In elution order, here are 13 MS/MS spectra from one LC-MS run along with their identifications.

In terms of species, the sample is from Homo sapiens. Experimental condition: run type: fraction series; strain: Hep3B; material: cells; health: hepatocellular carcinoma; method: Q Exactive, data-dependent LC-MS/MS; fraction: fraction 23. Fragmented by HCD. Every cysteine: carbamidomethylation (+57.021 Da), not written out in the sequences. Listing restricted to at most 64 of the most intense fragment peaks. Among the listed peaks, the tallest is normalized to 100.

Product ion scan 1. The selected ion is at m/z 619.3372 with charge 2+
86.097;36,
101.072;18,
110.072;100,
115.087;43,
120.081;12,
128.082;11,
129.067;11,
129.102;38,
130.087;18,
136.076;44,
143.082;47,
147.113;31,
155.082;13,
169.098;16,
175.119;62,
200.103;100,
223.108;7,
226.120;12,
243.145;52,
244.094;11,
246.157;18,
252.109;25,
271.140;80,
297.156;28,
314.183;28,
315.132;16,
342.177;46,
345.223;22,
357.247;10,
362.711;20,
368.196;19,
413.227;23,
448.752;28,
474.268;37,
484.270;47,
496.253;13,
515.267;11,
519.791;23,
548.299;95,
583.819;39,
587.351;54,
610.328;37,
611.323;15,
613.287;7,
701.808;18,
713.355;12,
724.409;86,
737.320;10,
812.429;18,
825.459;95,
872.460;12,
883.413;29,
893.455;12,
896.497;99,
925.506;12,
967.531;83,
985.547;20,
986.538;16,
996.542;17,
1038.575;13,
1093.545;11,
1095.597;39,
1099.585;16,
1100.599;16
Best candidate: AAGAAATHLEVAR 99%
Mods: none
Precursor error: +1.9 ppm
From protein: GPI-anchor transamidase component PIGS (PIGS, Q96S52)
Assignments:
| m/z | ion |
|---|---|
| 86.10 | imm(L/I) |
| 101.07 | AG-CO internal |
| 110.07 | imm(H) |
| 115.09 | a(2) |
| 129.07 | AG internal |
| 143.08 | b(2) |
| 175.12 | y(1) |
| 200.10 | b(3) |
| 243.15 | a(4) |
| 246.16 | y(2) |
| 271.14 | b(4) |
| 314.18 | a(5) |
| 342.18 | b(5) |
| 345.22 | y(3) |
| 362.71 | y(6)++ |
| 448.75 | y(8)++ |
| 474.27 | y(4) |
| 484.27 | y(9)++ |
| 496.25 | b(7)-H2O |
| 519.79 | y(10)++ |
| 548.30 | y(11)++ |
| 583.82 | y(12)++ |
| 587.35 | y(5) |
| 610.33 | precursor-H2O++ |
| 724.41 | y(6) |
| 825.46 | y(7) |
| 893.46 | b(10) |
| 896.50 | y(8) |
| 967.53 | y(9) |
| 1038.58 | y(10) |
| 1095.60 | y(11) |

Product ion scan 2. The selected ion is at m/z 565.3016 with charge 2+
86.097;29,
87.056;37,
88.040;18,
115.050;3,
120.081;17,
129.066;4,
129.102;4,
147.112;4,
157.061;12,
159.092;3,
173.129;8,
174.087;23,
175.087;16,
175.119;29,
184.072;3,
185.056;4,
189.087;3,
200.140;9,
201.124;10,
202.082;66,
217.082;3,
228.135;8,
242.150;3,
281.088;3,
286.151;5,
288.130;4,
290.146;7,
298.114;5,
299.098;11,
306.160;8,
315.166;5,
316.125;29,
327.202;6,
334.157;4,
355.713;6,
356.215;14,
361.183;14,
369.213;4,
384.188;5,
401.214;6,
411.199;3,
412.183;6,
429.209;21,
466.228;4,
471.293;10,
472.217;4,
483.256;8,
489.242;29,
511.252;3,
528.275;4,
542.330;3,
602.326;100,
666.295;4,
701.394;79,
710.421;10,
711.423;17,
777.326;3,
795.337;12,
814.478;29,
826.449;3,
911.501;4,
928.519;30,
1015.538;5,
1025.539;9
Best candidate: NSNLVLQADR 99%
Mods: none
Precursor error: -0.1 ppm
From protein: U5 small nuclear ribonucleoprotein 200 kDa helicase (SNRNP200, O75643)
Assignments:
| m/z | ion |
|---|---|
| 86.10 | imm(L/I) |
| 87.06 | a(1) |
| 88.04 | imm(D) |
| 174.09 | a(2) |
| 175.12 | y(1) |
| 184.07 | b(2)-H2O |
| 185.06 | b(2)-NH3 |
| 200.14 | NL-CO internal |
| 202.08 | b(2) |
| 228.14 | NL internal |
| 242.15 | LQ internal |
| 288.13 | a(3) |
| 290.15 | y(2) |
| 298.11 | b(3)-H2O |
| 299.10 | b(3)-NH3 |
| 315.17 | SNL internal |
| 316.13 | b(3) |
| 327.20 | NLV internal |
| 361.18 | y(3) |
| 401.21 | a(4) |
| 411.20 | b(4)-H2O |
| 412.18 | b(4)-NH3 |
| 429.21 | b(4) |
| 472.22 | y(4)-NH3 |
| 489.24 | y(4) |
| 511.25 | b(5)-NH3 |
| 528.28 | b(5) |
| 602.33 | y(5) |
| 701.39 | y(6) |
| 814.48 | y(7) |
| 911.50 | y(8)-NH3 |
| 928.52 | y(8) |

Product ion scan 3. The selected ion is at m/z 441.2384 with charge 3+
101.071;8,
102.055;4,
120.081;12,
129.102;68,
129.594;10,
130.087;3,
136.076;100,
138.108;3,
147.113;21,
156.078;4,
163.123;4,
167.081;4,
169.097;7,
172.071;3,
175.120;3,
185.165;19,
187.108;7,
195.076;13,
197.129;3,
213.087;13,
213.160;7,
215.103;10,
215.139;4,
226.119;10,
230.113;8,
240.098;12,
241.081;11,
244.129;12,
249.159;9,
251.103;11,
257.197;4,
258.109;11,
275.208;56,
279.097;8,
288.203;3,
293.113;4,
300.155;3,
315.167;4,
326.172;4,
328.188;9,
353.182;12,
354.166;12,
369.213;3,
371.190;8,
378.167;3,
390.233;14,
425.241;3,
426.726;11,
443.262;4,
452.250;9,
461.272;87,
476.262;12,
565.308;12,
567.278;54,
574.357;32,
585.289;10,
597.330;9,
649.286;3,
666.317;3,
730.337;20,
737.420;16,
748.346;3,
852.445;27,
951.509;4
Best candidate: QEIVDYIADKK 99%
Mods: none
Precursor error: +0.6 ppm
From protein: Acyl carrier protein, mitochondrial (NDUFAB1, O14561)
Assignments:
| m/z | ion |
|---|---|
| 101.07 | a(1) |
| 102.06 | imm(E) |
| 129.10 | y(1)-H2O |
| 129.59 | y(2)-NH3++ |
| 130.09 | y(1)-NH3 |
| 136.08 | imm(Y) |
| 138.11 | y(2)++ |
| 147.11 | y(1) |
| 185.17 | IV-CO internal |
| 187.11 | y(3)-NH3++ |
| 213.16 | IV internal |
| 215.10 | VD internal |
| 230.11 | a(2) |
| 240.10 | b(2)-H2O |
| 241.08 | b(2)-NH3 |
| 244.13 | DK internal |
| 251.10 | DY-CO internal |
| 257.20 | y(2)-H2O |
| 258.11 | b(2) |
| 275.21 | y(2) |
| 279.10 | DY internal |
| 300.16 | IAD internal |
| 315.17 | ADK internal |
| 328.19 | IVD internal |
| 353.18 | b(3)-H2O |
| 354.17 | b(3)-NH3 |
| 369.21 | y(6)++ |
| 371.19 | b(3) |
| 378.17 | VDY internal |
| 390.23 | y(3) |
| 426.73 | y(7)++ |
| 443.26 | y(4)-H2O |
| 452.25 | b(4)-H2O |
| 461.27 | y(4) |
| 476.26 | y(8)++ |
| 567.28 | b(5)-H2O |
| 574.36 | y(5) |
| 585.29 | b(5) |
| 597.33 | y(10)++ |
| 730.34 | b(6)-H2O |
| 737.42 | y(6) |
| 748.35 | b(6) |
| 852.45 | y(7) |
| 951.51 | y(8) |

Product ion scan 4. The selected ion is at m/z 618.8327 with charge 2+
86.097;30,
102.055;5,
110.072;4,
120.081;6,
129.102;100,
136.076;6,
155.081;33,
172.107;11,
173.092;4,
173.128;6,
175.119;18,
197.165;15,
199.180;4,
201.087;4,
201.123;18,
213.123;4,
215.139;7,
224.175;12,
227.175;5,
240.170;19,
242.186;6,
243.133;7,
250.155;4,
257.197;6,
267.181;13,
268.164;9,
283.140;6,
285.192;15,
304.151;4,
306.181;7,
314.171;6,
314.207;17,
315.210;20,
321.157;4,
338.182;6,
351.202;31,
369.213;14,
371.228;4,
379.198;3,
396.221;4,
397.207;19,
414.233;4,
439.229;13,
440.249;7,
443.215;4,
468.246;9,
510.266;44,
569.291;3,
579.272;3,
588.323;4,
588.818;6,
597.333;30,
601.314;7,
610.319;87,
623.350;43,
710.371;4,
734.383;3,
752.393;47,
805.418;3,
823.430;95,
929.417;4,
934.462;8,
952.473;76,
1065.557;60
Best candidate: [+43.0058]-KLEAEIATYR 99%
Mods: carbamylation on the N-terminus
Precursor error: -0.1 ppm
From protein: Keratin, type I cytoskeletal 18 (KRT18, P05783)
Assignments:
| m/z | ion |
|---|---|
| 86.10 | imm(L/I) |
| 102.06 | imm(E) |
| 136.08 | imm(Y) |
| 155.08 | AT-H2O internal |
| 172.11 | b(1) |
| 173.09 | AT internal |
| 175.12 | y(1) |
| 201.09 | EA internal |
| 215.14 | LE-CO internal |
| 243.13 | LE internal |
| 257.20 | a(2) |
| 267.18 | b(2)-H2O |
| 268.16 | b(2)-NH3 |
| 285.19 | b(2) |
| 314.17 | LEA internal |
| 321.16 | y(2)-NH3 |
| 338.18 | y(2) |
| 396.22 | b(3)-H2O |
| 397.21 | b(3)-NH3 |
| 414.23 | b(3) |
| 439.23 | y(3) |
| 443.22 | LEAE internal |
| 468.25 | b(4)-NH3 |
| 510.27 | y(4) |
| 610.32 | precursor-NH3++ |
| 623.35 | y(5) |
| 710.37 | b(6)-NH3 |
| 734.38 | y(6)-H2O |
| 752.39 | y(6) |
| 805.42 | y(7)-H2O |
| 823.43 | y(7) |
| 934.46 | y(8)-H2O |
| 952.47 | y(8) |
| 1065.56 | y(9) |

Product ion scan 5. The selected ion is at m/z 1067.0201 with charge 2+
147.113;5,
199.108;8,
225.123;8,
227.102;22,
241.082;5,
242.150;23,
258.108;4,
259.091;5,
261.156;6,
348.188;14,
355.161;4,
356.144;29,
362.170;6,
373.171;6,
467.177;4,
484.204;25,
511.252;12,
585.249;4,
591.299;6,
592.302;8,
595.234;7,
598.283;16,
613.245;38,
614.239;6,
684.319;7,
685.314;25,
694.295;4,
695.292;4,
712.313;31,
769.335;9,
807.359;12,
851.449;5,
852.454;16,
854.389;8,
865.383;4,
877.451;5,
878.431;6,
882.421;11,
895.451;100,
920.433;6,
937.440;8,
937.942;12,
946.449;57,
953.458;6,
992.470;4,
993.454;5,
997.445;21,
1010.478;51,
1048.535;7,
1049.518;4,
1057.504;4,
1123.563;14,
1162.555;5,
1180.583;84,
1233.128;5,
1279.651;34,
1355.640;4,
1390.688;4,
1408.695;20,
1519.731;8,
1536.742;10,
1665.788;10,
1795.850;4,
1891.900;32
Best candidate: LQPEEQEVGIDPLSSYSNK 99%
Mods: none
Precursor error: -0.8 ppm
From protein: TBC1 domain family member 5 (TBC1D5, Q92609)
Assignments:
| m/z | ion |
|---|---|
| 147.11 | y(1) |
| 199.11 | PE-CO internal |
| 225.12 | b(2)-NH3 |
| 227.10 | PE internal |
| 241.08 | EE-H2O internal |
| 242.15 | b(2) |
| 258.11 | EQ internal |
| 259.09 | EE internal |
| 261.16 | y(2) |
| 348.19 | y(3) |
| 355.16 | QPE internal |
| 356.14 | PEE internal |
| 484.20 | QPEE internal |
| 511.25 | y(4) |
| 598.28 | y(5) |
| 613.25 | PEEQE internal |
| 685.31 | y(6) |
| 712.31 | PEEQEV internal |
| 854.39 | b(7) |
| 878.43 | y(8)-NH3 |
| 895.45 | y(8) |
| 937.44 | y(17)-H2O++ |
| 937.94 | y(17)-NH3++ |
| 946.45 | y(17)++ |
| 953.46 | b(8) |
| 992.47 | b(9)-H2O |
| 993.45 | b(9)-NH3 |
| 1010.48 | b(9) |
| 1123.56 | b(10) |
| 1180.58 | y(11) |
| 1279.65 | y(12) |
| 1390.69 | y(13)-H2O |
| 1408.70 | y(13) |
| 1519.73 | y(14)-NH3 |
| 1536.74 | y(14) |
| 1665.79 | y(15) |
| 1891.90 | y(17) |

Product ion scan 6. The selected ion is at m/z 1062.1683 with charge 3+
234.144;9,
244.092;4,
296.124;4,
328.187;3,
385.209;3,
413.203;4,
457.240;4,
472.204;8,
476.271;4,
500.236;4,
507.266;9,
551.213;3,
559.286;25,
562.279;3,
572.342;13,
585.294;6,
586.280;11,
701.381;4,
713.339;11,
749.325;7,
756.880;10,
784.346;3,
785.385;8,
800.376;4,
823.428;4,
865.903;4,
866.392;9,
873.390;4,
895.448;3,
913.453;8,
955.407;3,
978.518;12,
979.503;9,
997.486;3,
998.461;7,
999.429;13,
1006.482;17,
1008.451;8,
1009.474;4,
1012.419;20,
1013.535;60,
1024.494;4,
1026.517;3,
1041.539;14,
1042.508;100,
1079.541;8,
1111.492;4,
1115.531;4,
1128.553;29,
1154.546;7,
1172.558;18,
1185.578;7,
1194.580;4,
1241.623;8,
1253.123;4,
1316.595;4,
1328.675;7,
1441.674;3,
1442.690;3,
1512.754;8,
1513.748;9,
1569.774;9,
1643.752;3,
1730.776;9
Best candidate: PSTGELQSLQMPESEGPSSLDPSQEGPTGLK isolated at M+1 90%
Mods: none
From protein: Sequestosome-1 (SQSTM1, Q13501)
Assignments:
| m/z | ion |
|---|---|
| 385.21 | PSSL internal |
| 413.20 | SLDP internal |
| 457.24 | QSLQ internal |
| 472.20 | b(5) |
| 500.24 | PSSLD internal |
| 507.27 | y(10)++ |
| 572.34 | y(6) |
| 585.29 | b(6) |
| 701.38 | y(7) |
| 713.34 | b(7) |
| 756.88 | y(15)++ |
| 785.39 | y(16)++ |
| 800.38 | b(8) |
| 895.45 | b(9)-H2O |
| 913.45 | b(9) |
| 997.49 | y(20)-H2O++ |
| 1006.48 | y(20)++ |
| 1013.54 | y(10) |
| 1024.49 | b(10)-NH3 |
| 1041.54 | b(10) |
| 1128.55 | y(11) |
| 1154.55 | b(11)-H2O |
| 1172.56 | b(11) |
| 1241.62 | y(12) |
| 1328.68 | y(13) |
| 1512.75 | y(15) |
| 1513.75 | y(15) 13C |
| 1569.77 | y(16) |

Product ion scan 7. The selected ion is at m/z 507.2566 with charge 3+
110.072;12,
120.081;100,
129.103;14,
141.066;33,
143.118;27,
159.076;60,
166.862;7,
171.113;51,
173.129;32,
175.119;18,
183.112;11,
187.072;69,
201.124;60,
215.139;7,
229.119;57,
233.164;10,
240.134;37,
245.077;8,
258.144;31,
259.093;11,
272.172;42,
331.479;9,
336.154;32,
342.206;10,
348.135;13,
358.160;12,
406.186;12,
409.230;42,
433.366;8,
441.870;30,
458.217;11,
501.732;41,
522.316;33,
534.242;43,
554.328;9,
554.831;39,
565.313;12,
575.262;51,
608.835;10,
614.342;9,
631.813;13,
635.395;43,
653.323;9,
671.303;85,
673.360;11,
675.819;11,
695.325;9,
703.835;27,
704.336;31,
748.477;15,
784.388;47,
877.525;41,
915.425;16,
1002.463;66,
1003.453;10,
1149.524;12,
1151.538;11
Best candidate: LGSLFSMLHQACR 99%
Mods: only the fixed ones
Precursor error: +2.9 ppm
From protein: Cytoplasmic dynein 1 heavy chain 1 (DYNC1H1, Q14204)
Assignments:
| m/z | ion |
|---|---|
| 110.07 | imm(H) |
| 120.08 | imm(F) |
| 143.12 | a(2) |
| 171.11 | b(2) |
| 173.13 | SL-CO internal |
| 175.12 | y(1) |
| 183.11 | SL-H2O internal |
| 201.12 | SL internal |
| 240.13 | b(3)-H2O |
| 258.14 | b(3) |
| 336.15 | y(5)++ |
| 406.19 | y(3) |
| 458.22 | y(7)++ |
| 501.73 | y(8)++ |
| 534.24 | y(4) |
| 575.26 | y(9)++ |
| 631.81 | y(10)++ |
| 671.30 | y(5) |
| 695.33 | y(12)-NH3++ |
| 703.84 | y(12)++ |
| 704.34 | y(12)++ 13C |
| 784.39 | y(6) |
| 915.43 | y(7) |
| 1002.46 | y(8) |
| 1149.52 | y(9) |

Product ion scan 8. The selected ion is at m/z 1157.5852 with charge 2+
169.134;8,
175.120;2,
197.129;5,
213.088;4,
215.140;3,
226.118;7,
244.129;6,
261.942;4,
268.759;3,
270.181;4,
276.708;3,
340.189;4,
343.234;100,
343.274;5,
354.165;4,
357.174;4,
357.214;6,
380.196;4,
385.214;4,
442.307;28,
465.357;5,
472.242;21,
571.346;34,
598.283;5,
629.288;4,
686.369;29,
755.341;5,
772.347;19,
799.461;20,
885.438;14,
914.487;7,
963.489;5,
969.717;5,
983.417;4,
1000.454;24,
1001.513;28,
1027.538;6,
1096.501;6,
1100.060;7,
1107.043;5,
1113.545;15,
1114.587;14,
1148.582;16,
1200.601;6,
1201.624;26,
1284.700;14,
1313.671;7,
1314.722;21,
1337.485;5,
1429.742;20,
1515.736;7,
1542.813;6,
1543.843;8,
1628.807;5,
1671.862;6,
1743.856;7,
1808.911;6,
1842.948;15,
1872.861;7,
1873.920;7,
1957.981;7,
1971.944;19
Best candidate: DKLDGNELDLSLSDLN[+0.9840]EVPVK 99%
Mods: deamidation on N16
Precursor error: -1.3 ppm
From protein: Leucine-rich repeat-containing protein 59 (LRRC59, Q96AG4)
Assignments:
| m/z | ion |
|---|---|
| 169.13 | VP-CO internal |
| 197.13 | VP internal |
| 226.12 | b(2)-H2O |
| 244.13 | b(2) |
| 340.19 | b(3)-NH3 |
| 343.23 | y(3) |
| 357.21 | b(3) |
| 442.31 | y(4) |
| 472.24 | b(4) |
| 571.35 | y(5) |
| 686.37 | y(6) |
| 772.35 | b(7) |
| 799.46 | y(7) |
| 885.44 | b(8) |
| 914.49 | y(8) |
| 983.42 | b(9)-NH3 |
| 1000.45 | b(9) |
| 1001.51 | y(9) |
| 1096.50 | b(10)-NH3 |
| 1100.06 | y(20)++ |
| 1113.55 | b(10) |
| 1114.59 | y(10) |
| 1148.58 | precursor-H2O++ |
| 1201.62 | y(11) |
| 1313.67 | b(12) |
| 1314.72 | y(12) |
| 1429.74 | y(13) |
| 1515.74 | b(14) |
| 1542.81 | y(14) |
| 1628.81 | b(15) |
| 1671.86 | y(15) |
| 1743.86 | b(16) |
| 1842.95 | y(17) |
| 1872.86 | b(17) |
| 1957.98 | y(18) |
| 1971.94 | b(18) |

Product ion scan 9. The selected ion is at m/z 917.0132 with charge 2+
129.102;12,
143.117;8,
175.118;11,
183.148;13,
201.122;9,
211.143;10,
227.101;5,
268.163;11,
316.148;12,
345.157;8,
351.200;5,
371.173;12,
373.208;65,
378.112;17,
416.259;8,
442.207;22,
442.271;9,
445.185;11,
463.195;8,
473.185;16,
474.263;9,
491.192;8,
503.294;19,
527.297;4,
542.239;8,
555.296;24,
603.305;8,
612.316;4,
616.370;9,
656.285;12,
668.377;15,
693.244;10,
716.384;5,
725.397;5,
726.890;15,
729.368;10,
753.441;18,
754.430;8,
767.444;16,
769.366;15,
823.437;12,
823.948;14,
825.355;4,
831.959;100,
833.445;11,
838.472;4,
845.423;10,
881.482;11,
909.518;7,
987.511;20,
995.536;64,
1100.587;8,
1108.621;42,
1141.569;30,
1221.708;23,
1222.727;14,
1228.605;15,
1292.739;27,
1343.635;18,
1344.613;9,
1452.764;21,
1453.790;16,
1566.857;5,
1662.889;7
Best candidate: GIPLCALINQHLSGLAR 99%
Mods: only the fixed ones
Precursor error: +1.5 ppm
From protein: Phosducin-like protein 3 (PDCL3, Q9H2J4)
Assignments:
| m/z | ion |
|---|---|
| 143.12 | a(2) |
| 175.12 | y(1) |
| 183.15 | IP-CO internal |
| 201.12 | LS internal |
| 211.14 | IP internal |
| 268.16 | b(3) |
| 345.16 | LCA internal |
| 371.17 | PLC internal |
| 416.26 | y(4) |
| 442.21 | PLCA internal |
| 503.29 | y(5) |
| 555.30 | PLCAL internal |
| 612.32 | b(6) |
| 616.37 | y(6) |
| 668.38 | PLCALI internal |
| 725.40 | b(7) |
| 726.89 | y(13)++ |
| 729.37 | b(14)-NH3++ |
| 753.44 | y(7) |
| 823.44 | y(15)-NH3++ |
| 831.96 | y(15)++ |
| 838.47 | b(8) |
| 881.48 | y(8) |
| 995.54 | y(9) |
| 1108.62 | y(10) |
| 1221.71 | y(11) |
| 1292.74 | y(12) |
| 1452.76 | y(13) |
| 1662.89 | y(15) |

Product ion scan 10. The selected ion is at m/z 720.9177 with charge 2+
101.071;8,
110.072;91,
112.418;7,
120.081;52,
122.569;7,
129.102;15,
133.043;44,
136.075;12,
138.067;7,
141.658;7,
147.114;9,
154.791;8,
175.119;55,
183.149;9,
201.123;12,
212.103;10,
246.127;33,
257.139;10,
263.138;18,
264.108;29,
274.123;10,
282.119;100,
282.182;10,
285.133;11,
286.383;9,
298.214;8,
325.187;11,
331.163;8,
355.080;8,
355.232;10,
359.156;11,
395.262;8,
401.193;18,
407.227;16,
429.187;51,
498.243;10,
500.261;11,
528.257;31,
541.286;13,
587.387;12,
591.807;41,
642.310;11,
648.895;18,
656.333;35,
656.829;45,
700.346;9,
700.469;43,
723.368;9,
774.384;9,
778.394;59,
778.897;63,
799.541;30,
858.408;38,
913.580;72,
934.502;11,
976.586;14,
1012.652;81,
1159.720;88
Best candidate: SGHFVNVLSILVR 99%
Mods: none
Precursor error: -2.8 ppm
From protein: E1A-binding protein p400 (EP400, Q96L91)
Assignments:
| m/z | ion |
|---|---|
| 110.07 | imm(H) |
| 120.08 | imm(F) |
| 175.12 | y(1) |
| 201.12 | LS internal |
| 257.14 | HF-CO internal |
| 264.11 | b(3)-H2O |
| 282.12 | b(3) |
| 285.13 | HF internal |
| 401.19 | a(4) |
| 429.19 | b(4) |
| 498.24 | HFVN internal |
| 500.26 | a(5) |
| 528.26 | b(5) |
| 587.39 | y(5) |
| 648.90 | y(11)++ |
| 700.47 | y(6) |
| 799.54 | y(7) |
| 913.58 | y(8) |
| 1012.65 | y(9) |
| 1159.72 | y(10) |

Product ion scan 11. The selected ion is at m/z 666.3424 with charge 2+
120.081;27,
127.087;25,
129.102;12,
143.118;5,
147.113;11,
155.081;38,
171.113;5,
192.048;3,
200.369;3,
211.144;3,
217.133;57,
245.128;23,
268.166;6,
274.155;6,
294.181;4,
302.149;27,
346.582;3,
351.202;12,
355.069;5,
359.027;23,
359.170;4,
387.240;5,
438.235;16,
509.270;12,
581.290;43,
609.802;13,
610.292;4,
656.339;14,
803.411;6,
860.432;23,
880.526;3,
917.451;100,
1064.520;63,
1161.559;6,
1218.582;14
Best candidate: IGPFGGFFASGFK 99%
Mods: none
Precursor error: -0.6 ppm
Assignments:
| m/z | ion |
|---|---|
| 120.08 | imm(F) |
| 127.09 | GP-CO internal |
| 129.10 | y(1)-H2O |
| 143.12 | a(2) |
| 147.11 | y(1) |
| 155.08 | GP internal |
| 171.11 | b(2) |
| 217.13 | PF-CO internal |
| 245.13 | PF internal |
| 268.17 | b(3) |
| 294.18 | y(2) |
| 302.15 | GPF internal |
| 351.20 | y(3) |
| 359.17 | GPFG internal |
| 438.24 | y(4) |
| 509.27 | y(5) |
| 581.29 | y(11)++ |
| 609.80 | y(12)++ |
| 656.34 | y(6) |
| 803.41 | y(7) |
| 860.43 | y(8) |
| 917.45 | y(9) |
| 1064.52 | y(10) |

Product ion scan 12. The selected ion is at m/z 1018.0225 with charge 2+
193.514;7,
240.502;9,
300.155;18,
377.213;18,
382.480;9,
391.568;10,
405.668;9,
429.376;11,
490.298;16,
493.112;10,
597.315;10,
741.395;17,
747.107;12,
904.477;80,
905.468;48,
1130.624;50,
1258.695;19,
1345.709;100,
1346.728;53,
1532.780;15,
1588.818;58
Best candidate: ADLFGWSQLIYNHITTR 99%
Mods: none
Precursor error: -0.9 ppm
From protein: Alpha-adducin (ADD1, P35611)
Assignments:
| m/z | ion |
|---|---|
| 300.16 | b(3) |
| 377.21 | y(3) |
| 490.30 | y(4) |
| 741.40 | y(6) |
| 904.48 | y(7) |
| 1130.62 | y(9) |
| 1258.70 | y(10) |
| 1345.71 | y(11) |
| 1588.82 | y(13) |

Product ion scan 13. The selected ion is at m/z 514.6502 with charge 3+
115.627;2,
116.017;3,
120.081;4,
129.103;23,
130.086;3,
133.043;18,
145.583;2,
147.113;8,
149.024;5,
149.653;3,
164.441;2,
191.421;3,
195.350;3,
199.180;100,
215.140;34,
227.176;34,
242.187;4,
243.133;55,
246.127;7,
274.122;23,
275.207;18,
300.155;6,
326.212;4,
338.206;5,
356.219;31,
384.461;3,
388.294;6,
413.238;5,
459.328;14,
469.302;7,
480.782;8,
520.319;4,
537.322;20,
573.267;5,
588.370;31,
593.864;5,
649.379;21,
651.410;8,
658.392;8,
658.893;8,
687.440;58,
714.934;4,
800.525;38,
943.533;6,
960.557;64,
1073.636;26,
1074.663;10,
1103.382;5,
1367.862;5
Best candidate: IIELLCIVEALKK 99%
Mods: only the fixed ones
Precursor error: +1.6 ppm
From protein: CD2-associated protein (CD2AP, Q9Y5K6)
Assignments:
| m/z | ion |
|---|---|
| 129.10 | y(1)-H2O |
| 130.09 | y(1)-NH3 |
| 133.04 | imm(C(cam)) |
| 147.11 | y(1) |
| 199.18 | a(2) |
| 215.14 | IE-CO internal |
| 227.18 | b(2) |
| 242.19 | LK internal |
| 243.13 | IE internal |
| 246.13 | LC-CO internal |
| 274.12 | LC internal |
| 275.21 | y(2) |
| 300.16 | VEA internal |
| 338.21 | b(3)-H2O |
| 356.22 | b(3) |
| 388.29 | y(3) |
| 413.24 | IVEA internal |
| 459.33 | y(4) |
| 469.30 | b(4) |
| 480.78 | y(8)++ |
| 537.32 | y(9)++ |
| 588.37 | y(5) |
| 593.86 | y(10)++ |
| 649.38 | y(11)-H2O++ |
| 658.39 | y(11)++ |
| 658.89 | y(11)++ 13C |
| 687.44 | y(6) |
| 714.93 | y(12)++ |
| 800.53 | y(7) |
| 943.53 | y(8)-NH3 |
| 960.56 | y(8) |
| 1073.64 | y(9) |